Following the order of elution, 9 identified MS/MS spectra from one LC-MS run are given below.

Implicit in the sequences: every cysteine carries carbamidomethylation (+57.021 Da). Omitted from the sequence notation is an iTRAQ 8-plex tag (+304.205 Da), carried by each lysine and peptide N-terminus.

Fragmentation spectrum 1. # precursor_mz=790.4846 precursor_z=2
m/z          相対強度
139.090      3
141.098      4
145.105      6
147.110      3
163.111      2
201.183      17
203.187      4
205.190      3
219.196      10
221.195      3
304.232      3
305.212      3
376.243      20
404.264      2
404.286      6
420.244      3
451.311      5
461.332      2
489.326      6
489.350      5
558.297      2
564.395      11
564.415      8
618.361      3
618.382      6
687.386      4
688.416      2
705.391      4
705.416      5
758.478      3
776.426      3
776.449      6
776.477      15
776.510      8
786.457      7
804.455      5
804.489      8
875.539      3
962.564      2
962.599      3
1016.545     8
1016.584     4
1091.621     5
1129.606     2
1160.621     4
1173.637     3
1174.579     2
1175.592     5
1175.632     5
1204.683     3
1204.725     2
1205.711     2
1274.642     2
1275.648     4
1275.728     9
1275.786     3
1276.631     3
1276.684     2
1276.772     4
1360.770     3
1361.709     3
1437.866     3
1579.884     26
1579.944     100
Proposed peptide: AIESVPDLK
Probability correct: 99%
Also possible: none in contention
Share of listed intensity explained: 51%; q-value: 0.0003; Observed mass: 1578.955 Da
Assigned peaks: 451.311 y1, 564.395 y2, 776.477 y4, 875.539 y5, 962.599 y6, 1091.621 y7, 1204.725 y8, 376.243 b1, 489.326 b2, 618.382 b3, 705.416 b4, 804.489 b5, 1016.545 b7, 758.478 y4-H2O, 687.386 b4-H2O, 786.457 b5-H2O, 461.332 a2, 1579.944 p, 305.212 tag ion

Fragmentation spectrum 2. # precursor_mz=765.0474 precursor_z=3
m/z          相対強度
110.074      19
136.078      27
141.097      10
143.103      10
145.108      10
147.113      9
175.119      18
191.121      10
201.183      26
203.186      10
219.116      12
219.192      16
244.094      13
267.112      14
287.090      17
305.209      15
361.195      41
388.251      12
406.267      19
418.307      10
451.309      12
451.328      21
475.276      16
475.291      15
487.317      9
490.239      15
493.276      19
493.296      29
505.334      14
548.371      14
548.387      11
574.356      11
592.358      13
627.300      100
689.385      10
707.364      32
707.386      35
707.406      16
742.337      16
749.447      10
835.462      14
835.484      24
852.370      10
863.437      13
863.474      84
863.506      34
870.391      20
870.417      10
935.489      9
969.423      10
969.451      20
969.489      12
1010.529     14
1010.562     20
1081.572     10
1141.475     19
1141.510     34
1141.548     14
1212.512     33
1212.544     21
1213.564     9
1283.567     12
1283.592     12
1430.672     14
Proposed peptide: TSVDGVFAAGDVQDHEWR
Probability correct: 99%
Also possible: none in contention
Share of listed intensity explained: 53%; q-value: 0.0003; Observed mass: 2292.120 Da
Assigned peaks: 175.119 y1, 361.195 y2, 490.239 y3, 627.300 y4, 742.337 y5, 870.391 y6, 969.451 y7, 1141.510 y9, 1212.544 y10, 1283.567 y11, 1430.672 y12, 406.267 b1, 493.296 b2, 592.358 b3, 707.386 b4, 863.474 b6, 1010.562 b7, 1081.572 b8, 852.370 y6-H2O, 475.276 b2-H2O, 574.356 b3-H2O, 689.385 b4-H2O, 835.484 a6, 244.094 int. QD, 267.112 int. HE, 110.074 Imm-H

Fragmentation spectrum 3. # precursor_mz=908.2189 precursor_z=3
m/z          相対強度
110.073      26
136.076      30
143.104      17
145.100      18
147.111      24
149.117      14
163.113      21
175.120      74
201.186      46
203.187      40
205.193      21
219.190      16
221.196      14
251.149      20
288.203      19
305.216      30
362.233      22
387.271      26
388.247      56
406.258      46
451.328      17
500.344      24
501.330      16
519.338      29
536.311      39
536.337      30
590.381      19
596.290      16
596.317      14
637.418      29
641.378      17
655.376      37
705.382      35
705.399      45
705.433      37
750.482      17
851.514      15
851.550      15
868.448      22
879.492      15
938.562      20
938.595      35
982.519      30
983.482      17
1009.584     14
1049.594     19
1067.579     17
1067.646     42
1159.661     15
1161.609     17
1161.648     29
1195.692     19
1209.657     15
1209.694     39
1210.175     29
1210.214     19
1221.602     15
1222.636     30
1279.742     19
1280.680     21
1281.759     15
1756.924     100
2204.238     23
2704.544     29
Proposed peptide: TLADYNIQKESTLHLVLR
Probability correct: 99%
Also possible: none in contention
Share of listed intensity explained: 31%; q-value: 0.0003; Observed mass: 2721.635 Da
Assigned peaks: 175.120 y1, 288.203 y2, 387.271 y3, 637.418 y5, 851.550 y7, 938.562 y8, 1009.584 y14(2+), 2204.238 y16, 406.258 b1, 519.338 b2, 590.381 b3, 705.399 b4, 982.519 b6, 1049.594 y9-H2O, 501.330 b2-H2O, 1159.661 b15-H2O(2+), 1209.694 b16-NH3(2+), 110.073 Imm-H, 136.076 Imm-Y

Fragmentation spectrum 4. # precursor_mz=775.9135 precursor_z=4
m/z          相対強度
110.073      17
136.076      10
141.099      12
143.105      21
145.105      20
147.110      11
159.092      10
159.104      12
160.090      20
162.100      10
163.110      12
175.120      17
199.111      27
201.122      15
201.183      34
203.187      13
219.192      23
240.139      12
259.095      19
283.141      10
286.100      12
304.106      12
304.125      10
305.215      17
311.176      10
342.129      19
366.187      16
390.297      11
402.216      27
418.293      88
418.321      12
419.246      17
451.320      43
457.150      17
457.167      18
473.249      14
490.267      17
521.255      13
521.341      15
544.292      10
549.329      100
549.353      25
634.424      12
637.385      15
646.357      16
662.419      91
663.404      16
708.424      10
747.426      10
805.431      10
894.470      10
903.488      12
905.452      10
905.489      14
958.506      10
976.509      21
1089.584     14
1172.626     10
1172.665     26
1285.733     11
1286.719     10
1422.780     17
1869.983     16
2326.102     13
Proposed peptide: IMLLPEDDPNATHIM[Oxidation]IATGTGVAPFR
Probability correct: 90%
Also possible: none in contention
Share of listed intensity explained: 47%; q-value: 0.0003; Observed mass: 3099.625 Da
Assigned peaks: 175.120 y1, 419.246 y3, 646.357 y6, 747.426 y7, 905.489 y9, 976.509 y10, 1089.584 y11, 1869.983 y18, 2326.102 y22, 418.293 b1, 549.329 b2, 662.419 b3, 402.216 y3-NH3, 473.249 y4-NH3, 958.506 y10-H2O, 1422.780 y14-CH4SO, 390.297 a1, 521.341 a2, 634.424 a3, 283.141 int. PNA, 342.129 int. PED, 110.073 Imm-H

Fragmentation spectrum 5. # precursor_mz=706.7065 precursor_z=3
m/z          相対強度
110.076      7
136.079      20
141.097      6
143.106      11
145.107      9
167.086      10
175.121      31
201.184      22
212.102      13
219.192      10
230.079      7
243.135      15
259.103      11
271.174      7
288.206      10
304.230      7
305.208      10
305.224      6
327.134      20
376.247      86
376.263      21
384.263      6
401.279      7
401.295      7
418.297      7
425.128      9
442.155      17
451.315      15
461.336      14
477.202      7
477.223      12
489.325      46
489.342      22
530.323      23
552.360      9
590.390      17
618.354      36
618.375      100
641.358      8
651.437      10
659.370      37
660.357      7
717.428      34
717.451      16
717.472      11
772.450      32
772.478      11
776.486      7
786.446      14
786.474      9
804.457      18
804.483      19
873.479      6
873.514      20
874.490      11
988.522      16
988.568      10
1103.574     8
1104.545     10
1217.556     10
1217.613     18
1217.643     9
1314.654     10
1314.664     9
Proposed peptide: ALEVSPNDDTIEELLR
Probability correct: 99%
Also possible: none in contention
Share of listed intensity explained: 55%; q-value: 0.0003; Observed mass: 2117.098 Da
Assigned peaks: 175.121 y1, 288.206 y2, 401.279 y3, 530.323 y4, 659.370 y5, 772.450 y6, 873.514 y7, 988.522 y8, 1103.574 y9, 1217.613 y10, 1314.654 y11, 376.247 b1, 489.342 b2, 618.375 b3, 717.451 b4, 804.483 b5, 271.174 y2-NH3, 384.263 y3-NH3, 641.358 y5-H2O, 786.474 b5-H2O, 461.336 a2, 590.390 a3, 776.486 a5, 212.102 int. PN, 230.079 int. ND, 243.135 int. LE, 327.134 int. PND

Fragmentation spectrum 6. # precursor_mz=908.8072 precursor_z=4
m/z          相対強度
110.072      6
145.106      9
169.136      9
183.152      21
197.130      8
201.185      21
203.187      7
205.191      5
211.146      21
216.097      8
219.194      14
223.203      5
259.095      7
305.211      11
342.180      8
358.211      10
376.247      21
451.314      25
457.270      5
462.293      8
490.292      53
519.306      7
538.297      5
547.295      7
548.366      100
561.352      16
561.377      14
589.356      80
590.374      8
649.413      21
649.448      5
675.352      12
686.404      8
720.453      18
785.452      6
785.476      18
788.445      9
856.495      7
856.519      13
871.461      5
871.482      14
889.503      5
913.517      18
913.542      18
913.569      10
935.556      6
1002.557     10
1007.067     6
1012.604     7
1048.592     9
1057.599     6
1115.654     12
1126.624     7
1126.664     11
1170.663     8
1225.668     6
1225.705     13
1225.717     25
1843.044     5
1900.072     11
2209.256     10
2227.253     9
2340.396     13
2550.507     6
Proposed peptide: ANVPVAGVNVPVVGGHAGITILPLFSQATPK
Probability correct: 99%
Also possible: none in contention
Share of listed intensity explained: 67%; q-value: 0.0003; Species: Arachis hypogaea; Observed mass: 3631.200 Da
Assigned peaks: 451.314 y1, 548.366 y2, 649.413 y3, 720.453 y4, 935.556 y6, 376.247 b1, 490.292 b2, 589.356 b3, 686.404 b4, 785.476 b5, 856.519 b6, 913.542 b7, 1012.604 b8, 1126.664 b9, 1225.717 b10, 1843.044 b17, 1900.072 b18, 1007.067 b19(2+), 1057.599 b20(2+), 2227.253 b21, 2340.396 b22, 2550.507 b24, 913.517 b17-NH3(2+), 1048.592 b20-H2O(2+), 2209.256 b21-H2O, 462.293 a2, 561.377 a3, 197.130 int. VP, 216.097 int. SQ, 358.211 int. PLF, 538.297 int. PVAGVN, 547.295 int. PVVGGH, 110.072 Imm-H, 305.211 tag ion

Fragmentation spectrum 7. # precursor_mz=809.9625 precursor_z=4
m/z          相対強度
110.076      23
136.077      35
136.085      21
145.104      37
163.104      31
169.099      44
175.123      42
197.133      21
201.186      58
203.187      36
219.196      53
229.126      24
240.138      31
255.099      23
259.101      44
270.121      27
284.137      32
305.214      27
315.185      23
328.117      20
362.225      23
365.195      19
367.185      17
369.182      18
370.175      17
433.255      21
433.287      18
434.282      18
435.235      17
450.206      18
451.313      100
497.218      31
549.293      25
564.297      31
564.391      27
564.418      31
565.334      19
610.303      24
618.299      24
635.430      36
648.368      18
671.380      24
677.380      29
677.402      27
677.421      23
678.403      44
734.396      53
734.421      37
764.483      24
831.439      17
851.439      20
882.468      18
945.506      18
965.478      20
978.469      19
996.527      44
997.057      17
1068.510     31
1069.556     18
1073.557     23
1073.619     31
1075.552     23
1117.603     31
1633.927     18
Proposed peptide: GAMLGPNQPVILHMLDIEPAAEALK
Probability correct: 90%
Also possible: none in contention
Share of listed intensity explained: 27%; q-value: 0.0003; Observed mass: 3235.821 Da
Assigned peaks: 451.313 y1, 564.391 y2, 635.430 y3, 764.483 y4, 362.225 b1, 564.297 b3, 677.402 b4, 734.421 b5, 945.506 b7, 1073.557 b8, 882.468 b14(2+), 996.527 b16(2+), 1117.603 b18(2+), 434.282 y1-NH3, 1073.619 y17-H2O(2+)

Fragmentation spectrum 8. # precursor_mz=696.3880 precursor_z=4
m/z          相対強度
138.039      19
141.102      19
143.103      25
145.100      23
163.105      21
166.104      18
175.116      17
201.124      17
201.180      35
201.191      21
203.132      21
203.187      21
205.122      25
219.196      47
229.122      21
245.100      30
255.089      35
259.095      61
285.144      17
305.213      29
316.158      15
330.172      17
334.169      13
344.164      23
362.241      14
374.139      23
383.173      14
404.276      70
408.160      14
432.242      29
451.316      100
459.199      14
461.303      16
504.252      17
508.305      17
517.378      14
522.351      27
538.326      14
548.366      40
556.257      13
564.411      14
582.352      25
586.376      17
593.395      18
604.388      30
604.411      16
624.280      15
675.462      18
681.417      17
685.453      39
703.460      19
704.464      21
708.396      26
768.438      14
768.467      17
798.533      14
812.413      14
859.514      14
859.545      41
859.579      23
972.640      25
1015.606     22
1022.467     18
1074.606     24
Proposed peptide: VLSVVGLLQDEVDPM[Oxidation]VSVMK
Probability correct: 90%
Also possible: none in contention
Share of listed intensity explained: 27%; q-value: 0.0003; Observed mass: 2781.523 Da
Assigned peaks: 451.316 y1, 582.352 y2, 681.417 y3, 768.467 y4, 404.276 b1, 604.388 b3, 703.460 b4, 859.545 b6, 972.640 b7, 586.376 b3-H2O, 685.453 b4-H2O, 675.462 a4

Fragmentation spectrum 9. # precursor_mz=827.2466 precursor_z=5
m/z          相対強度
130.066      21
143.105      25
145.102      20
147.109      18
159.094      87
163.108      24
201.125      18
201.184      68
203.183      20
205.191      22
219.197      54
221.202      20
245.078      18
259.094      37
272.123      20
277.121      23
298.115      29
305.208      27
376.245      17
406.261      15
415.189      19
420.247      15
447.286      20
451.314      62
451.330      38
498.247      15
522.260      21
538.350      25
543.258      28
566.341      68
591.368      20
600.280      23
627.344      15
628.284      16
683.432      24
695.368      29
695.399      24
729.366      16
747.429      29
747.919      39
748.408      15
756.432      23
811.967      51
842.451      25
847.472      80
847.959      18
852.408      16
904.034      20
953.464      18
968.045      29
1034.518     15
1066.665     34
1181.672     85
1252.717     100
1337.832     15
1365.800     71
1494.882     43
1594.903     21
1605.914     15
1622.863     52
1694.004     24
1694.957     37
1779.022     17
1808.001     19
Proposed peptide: TKIDDAIEQAIQWLDANQLAEADEFEDK
Probability correct: 90%
Also possible: none in contention
Share of listed intensity explained: 46%; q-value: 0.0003; Species: Arachis hypogaea; Observed mass: 4131.197 Da
Assigned peaks: 451.314 y1, 566.341 y2, 695.399 y3, 842.451 y4, 406.261 b1, 1066.665 b4, 1181.672 b5, 1252.717 b6, 1365.800 b7, 1494.882 b8, 747.919 b8(2+), 811.967 b9(2+), 847.472 b10(2+), 904.034 b11(2+), 968.045 b12(2+), 953.464 y5-H2O, 1605.914 b9-NH3, 272.123 int. AEA, 159.094 Imm-W, 305.208 tag ion

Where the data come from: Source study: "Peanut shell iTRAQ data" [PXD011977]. The sample was prepared from Arachis hypogaea. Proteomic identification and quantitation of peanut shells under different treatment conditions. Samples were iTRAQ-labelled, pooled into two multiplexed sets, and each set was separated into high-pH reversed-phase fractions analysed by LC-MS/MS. Sample conditions: run type: fraction series; material: shell; extract: high-pH reversed-phase peptide fraction; itraq channels: mixed treatment conditions. Proteolysis: trypsin. Source instrument: TripleTOF 5600.